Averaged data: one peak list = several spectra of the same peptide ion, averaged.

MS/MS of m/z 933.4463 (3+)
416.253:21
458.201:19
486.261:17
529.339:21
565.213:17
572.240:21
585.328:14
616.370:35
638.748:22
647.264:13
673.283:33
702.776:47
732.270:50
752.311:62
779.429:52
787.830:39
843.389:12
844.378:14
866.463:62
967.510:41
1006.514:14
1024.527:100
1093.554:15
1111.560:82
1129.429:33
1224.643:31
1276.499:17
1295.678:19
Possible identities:
1. FFYNC[+57.0215]PDNAFQVALSGTSYSLLQR (prob. 0.99)
Modified residues: carbamidomethylation on C5
Calculated mass: 2797.3170 Da
Backbone bonds with an ion: 15 of 23
Residues whose order the peaks leave open: F1-Y3, P6-A9, Q11-V12, L22-R24
Interpreted peaks: 416.253 y_3, 458.201 b_3, 529.339 y_4, 572.240 b_4, 616.370 y_5, 673.283 internal PDNAFQ, 732.270 b_5, 779.429 y_6, 866.463 y_7, 967.510 y_8, 1006.514 y_9-H2O, 1024.527 y_9, 1093.554 y_10-H2O, 1111.560 y_10, 1129.429 b_9, 1224.643 y_11, 1276.499 b_10, 1295.678 y_12

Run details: This sample is of Zea mays origin. The data were collected using CID fragmentation.